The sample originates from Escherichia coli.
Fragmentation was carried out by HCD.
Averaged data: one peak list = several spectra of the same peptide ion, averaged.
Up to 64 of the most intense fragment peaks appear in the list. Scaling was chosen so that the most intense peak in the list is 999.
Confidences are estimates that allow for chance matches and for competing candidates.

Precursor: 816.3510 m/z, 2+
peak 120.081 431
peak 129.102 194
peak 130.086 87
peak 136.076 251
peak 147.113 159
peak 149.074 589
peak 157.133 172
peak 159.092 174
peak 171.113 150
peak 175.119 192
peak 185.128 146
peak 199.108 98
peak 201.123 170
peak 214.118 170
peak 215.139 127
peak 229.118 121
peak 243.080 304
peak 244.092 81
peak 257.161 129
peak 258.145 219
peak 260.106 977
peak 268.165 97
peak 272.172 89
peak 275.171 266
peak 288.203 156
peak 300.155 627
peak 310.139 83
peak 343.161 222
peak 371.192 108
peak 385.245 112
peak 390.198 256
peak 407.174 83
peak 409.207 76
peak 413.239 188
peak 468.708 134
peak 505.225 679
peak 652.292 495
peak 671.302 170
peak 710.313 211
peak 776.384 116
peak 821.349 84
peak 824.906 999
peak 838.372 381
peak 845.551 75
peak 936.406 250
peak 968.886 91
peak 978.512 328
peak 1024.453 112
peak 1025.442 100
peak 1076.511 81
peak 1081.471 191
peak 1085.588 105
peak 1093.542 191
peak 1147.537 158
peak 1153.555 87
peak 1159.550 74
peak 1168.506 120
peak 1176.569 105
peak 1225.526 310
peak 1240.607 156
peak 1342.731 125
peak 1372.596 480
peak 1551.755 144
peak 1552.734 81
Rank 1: MQFGSGWWFN[Deamidated]DQK 99%
Modified residues: deamidation on N10; Calculated monoisotopic mass: 1630.6875 Da; Intensity explained: 45%; Bond coverage: 11 of 12; Organism: Escherichia coli; Order not fixed by the main ion series: M1-Q2
What each peak is: imm(F) 120.081, y1-H2O 129.102, y1-NH3 130.086, y1 147.113, imm(W) 159.092, b2-NH3 243.080, int. DQ 244.092, y2-H2O 257.161, y2-NH3 258.145, b2 260.106, y2 275.171, y3 390.198, b3 407.174, y4 505.225, y5 652.292, y6-NH3 821.349, y6 838.372, y7 1024.453, y7 isotope 1025.442, y8 1081.471, y9 1168.506, y10 1225.526, y11 1372.596